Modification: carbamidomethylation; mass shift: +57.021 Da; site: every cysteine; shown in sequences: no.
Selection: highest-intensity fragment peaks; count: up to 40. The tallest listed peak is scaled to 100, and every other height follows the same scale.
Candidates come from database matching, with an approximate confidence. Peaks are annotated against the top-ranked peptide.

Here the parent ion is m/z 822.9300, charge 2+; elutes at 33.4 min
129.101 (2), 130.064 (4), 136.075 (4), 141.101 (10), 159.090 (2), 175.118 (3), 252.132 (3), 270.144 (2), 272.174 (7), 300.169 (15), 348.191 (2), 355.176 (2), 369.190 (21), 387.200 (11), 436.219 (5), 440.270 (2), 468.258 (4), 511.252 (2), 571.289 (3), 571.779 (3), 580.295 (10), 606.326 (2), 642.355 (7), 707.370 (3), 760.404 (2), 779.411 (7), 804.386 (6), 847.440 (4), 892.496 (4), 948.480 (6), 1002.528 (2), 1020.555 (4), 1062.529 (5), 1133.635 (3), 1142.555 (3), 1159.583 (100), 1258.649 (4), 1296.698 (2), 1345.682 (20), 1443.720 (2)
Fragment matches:
175.118 → y1
760.404 → y6
847.440 → y7
948.480 → y8
1062.529 → y9
1159.583 → y10
580.295 → y10^2
1258.649 → y11
1345.682 → y12
300.169 → b2
387.200 → b3
1142.555 → y10-NH3
571.289 → y10-H2O^2
571.779 → y10-NH3^2
369.190 → b3-H2O
468.258 → b4-H2O
272.174 → a2
159.090 → W immonium
Peptide: IWSVPNTSCVQVVR [near certain]
Chemical formula: C72H117N21O21S
Calculated mass: 1643.8454 Da
Precursor mass error: +0.1 ppm
Bond coverage: 8 of 13
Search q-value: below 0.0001
Species: Mus musculus
Order not shown by the fragments: I1-W2, C9-V13

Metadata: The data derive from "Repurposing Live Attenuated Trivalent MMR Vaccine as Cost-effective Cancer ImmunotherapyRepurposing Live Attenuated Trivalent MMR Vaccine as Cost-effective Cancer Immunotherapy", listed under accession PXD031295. The biological material was derived from Mus musculus. Sample conditions: strain: Hepa 1-6 syngeneic tumor; material: tumor tissue, formalin-fixed paraffin-embedded. Cleavage enzyme: trypsin. The instrument in this experiment was Orbitrap Exploris 480.